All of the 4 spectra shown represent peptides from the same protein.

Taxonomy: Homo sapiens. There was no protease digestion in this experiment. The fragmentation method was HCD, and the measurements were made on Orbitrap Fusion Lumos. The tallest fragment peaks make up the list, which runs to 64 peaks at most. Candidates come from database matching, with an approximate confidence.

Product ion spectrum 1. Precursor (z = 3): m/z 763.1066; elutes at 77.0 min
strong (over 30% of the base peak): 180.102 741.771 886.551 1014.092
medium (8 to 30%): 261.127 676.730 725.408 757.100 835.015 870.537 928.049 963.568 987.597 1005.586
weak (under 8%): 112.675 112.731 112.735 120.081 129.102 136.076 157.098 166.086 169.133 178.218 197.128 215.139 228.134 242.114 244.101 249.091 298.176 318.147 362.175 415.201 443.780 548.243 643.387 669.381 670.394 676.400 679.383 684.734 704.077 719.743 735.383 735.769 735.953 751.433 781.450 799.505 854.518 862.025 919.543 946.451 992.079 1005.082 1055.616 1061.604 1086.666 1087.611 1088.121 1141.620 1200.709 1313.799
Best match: LM[+15.9949]TADAAKRLNVTPLARIVAF, probability 0.99
Peaks accounted for:
imm. F: 120.081
y1: 166.086
b2-CH4SO: 197.128
int. LN: 228.134
int. M[+15.9949]T: 249.091
b2: 261.127
b3-CH4SO: 298.176
b3: 362.175
b4-H2O: 415.201
y8++: 443.780
b5: 548.243
y19+++: 676.400
y19+++ isotope: 676.730
y20+++: 725.408
precursor-CH4SO+++: 741.771
precursor-H2O+++: 757.100
y14++: 799.505
y15++: 835.015
y16-NH3++: 862.025
y16++: 870.537
y8: 886.551
y17-NH3++: 919.543
y17++: 928.049
y18++: 963.568
y9: 987.597
y19-H2O++: 1005.082
y19-NH3++: 1005.586
y19++: 1014.092
b20++: 1061.604
y10: 1086.666
y11: 1200.709
y12: 1313.799

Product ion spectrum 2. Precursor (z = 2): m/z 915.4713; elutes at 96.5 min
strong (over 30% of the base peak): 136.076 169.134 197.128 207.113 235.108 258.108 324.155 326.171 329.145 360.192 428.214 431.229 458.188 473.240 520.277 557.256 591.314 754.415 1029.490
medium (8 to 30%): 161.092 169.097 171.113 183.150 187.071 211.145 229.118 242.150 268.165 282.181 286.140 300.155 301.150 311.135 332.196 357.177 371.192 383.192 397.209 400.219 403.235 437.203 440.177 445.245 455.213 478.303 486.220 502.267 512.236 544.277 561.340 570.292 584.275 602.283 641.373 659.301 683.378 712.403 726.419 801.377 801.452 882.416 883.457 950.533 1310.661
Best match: ADAAVEPIDFPIAPVYAA, probability 0.99
Peaks accounted for:
imm. Y: 136.076
y2: 161.092
b2: 187.071
int. AAV: 242.150
b3: 258.108
int. APV: 268.165
int. PIA: 282.181
int. AVE: 300.155
a4: 301.150
b4-H2O: 311.135
y3: 324.155
int. VEP: 326.171
b4: 329.145
int. DAAV: 357.177
int. PVY: 360.192
int. AAVE: 371.192
int. AVEP: 397.209
a5: 400.219
b5: 428.214
int. APVY: 431.229
int. EPID: 455.213
int. PIDF: 473.240
int. PIAPV: 478.303
y5: 520.277
b6: 557.256
int. PIDFP: 570.292
y6: 591.314
int. PIDFPI: 683.378
y8: 801.452
b9: 882.416
b10: 1029.490
b13: 1310.661

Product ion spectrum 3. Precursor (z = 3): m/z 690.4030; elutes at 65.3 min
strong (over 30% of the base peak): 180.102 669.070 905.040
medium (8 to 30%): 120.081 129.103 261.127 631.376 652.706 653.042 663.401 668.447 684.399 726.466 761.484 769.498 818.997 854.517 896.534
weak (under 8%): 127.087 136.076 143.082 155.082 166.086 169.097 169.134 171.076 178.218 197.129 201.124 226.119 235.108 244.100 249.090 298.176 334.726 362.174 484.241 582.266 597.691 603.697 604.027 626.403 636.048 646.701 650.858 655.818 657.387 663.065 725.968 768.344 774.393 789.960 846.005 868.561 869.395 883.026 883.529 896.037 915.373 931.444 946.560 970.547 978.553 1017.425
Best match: LM[+15.9949]TADAAKRLNVTPLARIV, probability 0.99
Peaks accounted for:
int. AA: 143.082
b2-CH4SO: 197.129
int. VT: 201.124
int. M[+15.9949]T: 249.090
b2: 261.127
b3-CH4SO: 298.176
y6++: 334.726
b3: 362.174
b5-CH4SO: 484.241
y17+++: 603.697
y17+++ isotope: 604.027
y11++: 626.403
b12++: 650.858
y18+++: 652.706
y18+++ isotope: 653.042
y6: 668.447
precursor-CH4SO+++: 669.070
precursor-H2O+++: 684.399
y13++: 725.968
y13++ isotope: 726.466
y14++: 761.484
y7: 769.498
y15++: 818.997
y16-NH3++: 846.005
y16++: 854.517
y8: 868.561
y17-H2O++: 896.037
y17-NH3++: 896.534
y17++: 905.040
y18-CH4SO++: 946.560
y18++: 978.553

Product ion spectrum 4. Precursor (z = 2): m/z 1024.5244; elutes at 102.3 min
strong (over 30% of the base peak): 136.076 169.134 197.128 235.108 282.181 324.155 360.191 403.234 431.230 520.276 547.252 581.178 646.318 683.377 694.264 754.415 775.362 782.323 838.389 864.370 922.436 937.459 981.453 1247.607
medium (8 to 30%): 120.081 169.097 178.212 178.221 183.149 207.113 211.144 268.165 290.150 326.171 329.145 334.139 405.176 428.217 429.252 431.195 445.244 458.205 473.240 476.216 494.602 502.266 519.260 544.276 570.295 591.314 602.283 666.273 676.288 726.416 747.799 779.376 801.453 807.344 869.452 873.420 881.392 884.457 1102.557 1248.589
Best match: AFADAAVEPIDFPIAPVYAA, probability 0.99
Peaks accounted for:
imm. F: 120.081
imm. Y: 136.076
int. APV: 268.165
int. PIA: 282.181
b3: 290.150
y3: 324.155
int. VEP: 326.171
int. ADAA: 329.145
int. FAD: 334.139
int. PVY: 360.191
b4: 405.176
int. FPIA: 429.252
int. APVY: 431.230
b5-H2O: 458.205
int. PIDF: 473.240
b5: 476.216
a6: 519.260
y5: 520.276
b6: 547.252
int. PIDFP: 570.295
y6: 591.314
b7: 646.318
int. PIDFPI: 683.377
b8: 775.362
y8: 801.453
b12: 1247.607

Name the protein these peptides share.
Acetyl-CoA acetyltransferase, mitochondrial (ACAT1, P24752).

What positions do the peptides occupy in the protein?
LMTADAAKRLNVTPLARIV (295-313), LMTADAAKRLNVTPLARIVAF (295-315), AFADAAVEPIDFPIAPVYAA (314-333), ADAAVEPIDFPIAPVYAA (316-333).

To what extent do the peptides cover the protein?
The peptides include 39 of the 427 residues of the protein (9%).